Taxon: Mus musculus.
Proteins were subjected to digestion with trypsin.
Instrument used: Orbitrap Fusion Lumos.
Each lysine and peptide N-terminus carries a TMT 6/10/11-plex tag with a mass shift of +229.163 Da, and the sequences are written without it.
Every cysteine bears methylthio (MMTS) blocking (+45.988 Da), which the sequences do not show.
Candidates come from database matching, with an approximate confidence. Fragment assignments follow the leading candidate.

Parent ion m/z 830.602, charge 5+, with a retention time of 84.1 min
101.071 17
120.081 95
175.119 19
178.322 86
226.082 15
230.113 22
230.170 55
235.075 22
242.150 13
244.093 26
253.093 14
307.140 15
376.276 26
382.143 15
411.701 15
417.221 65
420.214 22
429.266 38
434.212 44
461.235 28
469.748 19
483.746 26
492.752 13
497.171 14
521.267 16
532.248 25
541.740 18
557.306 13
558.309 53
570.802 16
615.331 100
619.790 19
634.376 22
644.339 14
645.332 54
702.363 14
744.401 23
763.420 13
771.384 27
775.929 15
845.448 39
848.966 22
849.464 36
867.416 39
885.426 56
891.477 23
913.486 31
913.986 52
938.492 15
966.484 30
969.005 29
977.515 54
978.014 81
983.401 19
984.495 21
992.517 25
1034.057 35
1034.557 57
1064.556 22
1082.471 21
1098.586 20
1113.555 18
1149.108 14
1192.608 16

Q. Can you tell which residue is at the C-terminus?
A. Arginine [R].

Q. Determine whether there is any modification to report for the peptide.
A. Yes, it carries phosphorylation on S7 and oxidation on M12.

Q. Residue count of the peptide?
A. Number of residues: 32.

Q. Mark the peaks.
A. immonium Q = 101.07, immonium F = 120.08, y1 = 175.12, internal-QT = 230.11, intact tag = 230.17, internal-SM[+15.9949] = 235.08, internal-QI = 242.15, internal-DQ = 244.09, internal-FSM[+15.9949] = 382.14, y3 = 417.22, b3 = 429.27, internal-SM[+15.9949]FD = 497.17, y4 = 532.25, b4 = 558.31, b5 = 615.33, internal-EFK = 634.38, y5 = 645.33, b6 = 702.36, y6 = 744.40, internal-EFKE = 763.42, b7-H3PO4 = 771.38, y7 = 845.45, y12++ = 848.97, y12++ isotope = 849.46, b8-H3PO4 = 885.43, y13++ = 913.49, y13++ isotope = 913.99, y14-NH3++ = 969.01, y14++ = 977.52, y14++ isotope = 978.01, b8 = 983.40, b9-H3PO4 = 984.50, y8 = 992.52, y15++ = 1034.06, y15++ isotope = 1034.56, b9 = 1082.47

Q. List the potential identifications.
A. AGAEGSS[+79.9663]NVFSM[+15.9949]FDQTQIQEFKEAFTVIDQNR (0.90) / AGAEGS[+79.9663]SNVFSM[+15.9949]FDQTQIQEFKEAFTVIDQNR (0.05)
Positional isomers that this scan does not fully resolve.